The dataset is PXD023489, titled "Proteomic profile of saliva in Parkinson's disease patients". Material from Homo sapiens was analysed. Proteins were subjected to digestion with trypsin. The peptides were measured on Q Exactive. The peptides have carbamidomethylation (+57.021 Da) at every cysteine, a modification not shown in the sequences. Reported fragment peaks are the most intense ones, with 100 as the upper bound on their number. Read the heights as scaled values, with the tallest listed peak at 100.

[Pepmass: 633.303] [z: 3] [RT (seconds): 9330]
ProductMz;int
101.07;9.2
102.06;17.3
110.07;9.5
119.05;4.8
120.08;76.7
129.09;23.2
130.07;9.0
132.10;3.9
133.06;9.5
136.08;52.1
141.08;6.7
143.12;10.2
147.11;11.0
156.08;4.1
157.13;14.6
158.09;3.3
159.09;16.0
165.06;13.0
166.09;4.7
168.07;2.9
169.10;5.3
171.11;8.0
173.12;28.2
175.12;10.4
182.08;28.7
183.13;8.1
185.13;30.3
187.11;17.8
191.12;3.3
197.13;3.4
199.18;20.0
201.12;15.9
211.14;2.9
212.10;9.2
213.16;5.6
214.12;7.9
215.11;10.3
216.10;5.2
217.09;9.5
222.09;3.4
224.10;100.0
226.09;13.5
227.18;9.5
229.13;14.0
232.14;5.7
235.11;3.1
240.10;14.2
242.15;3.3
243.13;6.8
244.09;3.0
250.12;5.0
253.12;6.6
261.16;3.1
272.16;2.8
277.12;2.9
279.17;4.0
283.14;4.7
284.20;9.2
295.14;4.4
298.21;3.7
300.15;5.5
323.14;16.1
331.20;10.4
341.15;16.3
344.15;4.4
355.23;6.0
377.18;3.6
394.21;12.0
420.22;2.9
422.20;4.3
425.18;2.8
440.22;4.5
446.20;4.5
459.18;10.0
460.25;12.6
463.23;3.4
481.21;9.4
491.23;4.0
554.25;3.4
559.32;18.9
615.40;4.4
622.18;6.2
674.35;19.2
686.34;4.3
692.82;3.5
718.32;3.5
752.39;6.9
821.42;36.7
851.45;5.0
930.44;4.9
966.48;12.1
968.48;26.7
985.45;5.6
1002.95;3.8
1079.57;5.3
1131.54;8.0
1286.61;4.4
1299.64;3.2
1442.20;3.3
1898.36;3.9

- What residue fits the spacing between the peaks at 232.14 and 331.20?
  The peaks are 99.06 apart, matching valine (V) with residue mass 99.07.

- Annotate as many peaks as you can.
  101.07: Q immonium, 102.06: E immonium, 120.08: F immonium, 136.08: Y immonium, 158.09: y(1)-17, 175.12: y(1), 212.10: a(2), 215.11: y(2)-17, 222.09: b(2)-18, 232.14: y(2), 240.10: b(2), 323.14: b(3)-18, 331.20: y(3), 341.15: b(3), 344.15: DVE internal, 377.18: VNY internal, 422.20: b(4)-18, 425.18: NYF internal, 440.22: b(4), 460.25: y(4), 554.25: b(6), 559.32: y(5), 674.35: y(6), 692.82: y(12)-17^2+, 821.42: y(7), 930.44: b(9), 968.48: y(8), 1131.54: y(9)

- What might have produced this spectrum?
  [Gln->pyro-Glu]-QQTVGGVNYFFDVEVGR (90%)

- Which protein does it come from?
  Cystatin-SN (CST1, P01037), residues 75 to 91.

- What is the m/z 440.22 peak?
  The peak at m/z 440.22 is b(4): the first 4 residues (QQTV), charge 1+.

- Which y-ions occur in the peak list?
  y1, y2, y3, y4, y5, y6, y7, y8 and y9.